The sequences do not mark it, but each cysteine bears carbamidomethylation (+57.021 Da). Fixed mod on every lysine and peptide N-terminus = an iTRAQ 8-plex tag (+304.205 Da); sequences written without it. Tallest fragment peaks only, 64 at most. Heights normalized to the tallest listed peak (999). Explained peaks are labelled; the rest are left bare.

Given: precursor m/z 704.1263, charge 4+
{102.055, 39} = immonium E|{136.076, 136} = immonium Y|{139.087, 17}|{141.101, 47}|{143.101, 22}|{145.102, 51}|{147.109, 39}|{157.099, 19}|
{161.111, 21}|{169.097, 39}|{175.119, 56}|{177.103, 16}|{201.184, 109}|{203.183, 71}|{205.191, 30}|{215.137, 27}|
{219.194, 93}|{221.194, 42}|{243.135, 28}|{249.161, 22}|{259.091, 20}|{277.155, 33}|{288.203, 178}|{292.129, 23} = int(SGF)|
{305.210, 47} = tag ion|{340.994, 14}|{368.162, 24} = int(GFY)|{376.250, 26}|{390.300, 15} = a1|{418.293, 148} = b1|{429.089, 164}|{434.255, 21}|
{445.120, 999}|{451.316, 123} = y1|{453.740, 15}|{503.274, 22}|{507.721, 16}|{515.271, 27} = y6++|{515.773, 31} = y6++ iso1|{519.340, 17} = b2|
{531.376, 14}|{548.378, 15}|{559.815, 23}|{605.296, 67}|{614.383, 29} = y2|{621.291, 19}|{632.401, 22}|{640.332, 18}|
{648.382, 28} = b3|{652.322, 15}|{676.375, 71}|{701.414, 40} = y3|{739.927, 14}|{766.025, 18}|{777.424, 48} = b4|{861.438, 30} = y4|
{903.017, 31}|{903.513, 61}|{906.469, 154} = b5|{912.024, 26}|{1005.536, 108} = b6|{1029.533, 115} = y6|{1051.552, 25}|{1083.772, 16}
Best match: ITEEEVISGFYLVPACSYK, probability 99%
Modifications: only the fixed ones
Formula: C115[13C]14H201N27[15N]2O38S
Explained intensity: 30%
Cleavages seen: 11 of 18
Neutral mass: 2812.476 Da
Stretches of unproven order: I7-V13, P14-A15

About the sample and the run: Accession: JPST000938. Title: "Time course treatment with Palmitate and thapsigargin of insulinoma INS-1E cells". The sample analysed here came from Rattus rattus. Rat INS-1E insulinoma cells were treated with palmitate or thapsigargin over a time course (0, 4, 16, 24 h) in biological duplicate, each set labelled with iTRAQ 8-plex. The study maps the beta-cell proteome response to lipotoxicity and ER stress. Experimental condition: material: INS-1E insulinoma cells; strain: INS-1E. Peptides were generated by digestion with trypsin. How were the spectra acquired? On LTQ Orbitrap Velos, using HCD.